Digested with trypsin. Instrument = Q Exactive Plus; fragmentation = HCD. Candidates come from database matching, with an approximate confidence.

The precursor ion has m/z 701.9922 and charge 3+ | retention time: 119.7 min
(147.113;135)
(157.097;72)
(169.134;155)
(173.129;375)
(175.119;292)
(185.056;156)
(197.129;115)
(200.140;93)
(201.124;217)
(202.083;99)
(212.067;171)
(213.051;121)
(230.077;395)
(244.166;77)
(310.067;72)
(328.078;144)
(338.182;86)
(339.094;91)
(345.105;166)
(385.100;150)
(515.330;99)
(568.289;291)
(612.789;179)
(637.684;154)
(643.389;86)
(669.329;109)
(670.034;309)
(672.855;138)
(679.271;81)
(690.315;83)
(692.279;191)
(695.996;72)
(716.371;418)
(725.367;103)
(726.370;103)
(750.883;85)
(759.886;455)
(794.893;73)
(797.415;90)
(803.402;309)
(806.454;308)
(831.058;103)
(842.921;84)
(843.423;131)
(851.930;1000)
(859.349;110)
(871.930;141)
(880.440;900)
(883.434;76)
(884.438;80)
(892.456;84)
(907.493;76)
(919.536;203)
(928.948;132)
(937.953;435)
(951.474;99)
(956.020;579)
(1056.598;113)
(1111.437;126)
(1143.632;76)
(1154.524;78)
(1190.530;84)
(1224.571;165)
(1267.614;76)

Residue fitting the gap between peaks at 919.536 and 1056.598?
A difference of 137.062 is observed; it matches histidine (H), residue mass 137.059.

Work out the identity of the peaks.
m/z 175.12: y1
m/z 515.33: y4
m/z 643.39: y5
m/z 806.45: y6
m/z 919.54: y7
m/z 1056.60: y8
m/z 1143.63: y9
m/z 672.86: y11^2+
m/z 716.37: y12^2+
m/z 759.89: y13^2+
m/z 803.40: y14^2+
m/z 851.93: y15^2+
m/z 880.44: y16^2+
m/z 937.95: y17^2+
m/z 230.08: b2
m/z 345.11: b3
m/z 750.88: y13-18^2+
m/z 794.89: y14-17^2+
m/z 842.92: y15-18^2+
m/z 843.42: y15-17^2+
m/z 871.93: y16-17^2+
m/z 928.95: y17-18^2+
m/z 212.07: b2-18
m/z 213.05: b2-17
m/z 328.08: b3-17
m/z 385.10: b4-17
m/z 202.08: a2
m/z 696.00: p-18^3+
m/z 338.18: int SHL

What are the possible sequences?
DNDGPSSSNSSHLYQNLLR (confidence 0.99)

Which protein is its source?
non-specific serine/threonine protein kinase (hppy, A1ZBH7), residues 718 to 736.

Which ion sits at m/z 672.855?
Ion y11^2+ is the peak at m/z 672.855: the last 11 residues (NSSHLYQNLLR), charge 2+.

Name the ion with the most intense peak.
Assignment for m/z 851.930: y15^2+, i.e. the last 15 residues (PSSSNSSHLYQNLLR), charge 2+.

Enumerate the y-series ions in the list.
y1, y4, y5, y6, y7, y8, y9, y11, y12, y13, y14, y15, y16 and y17.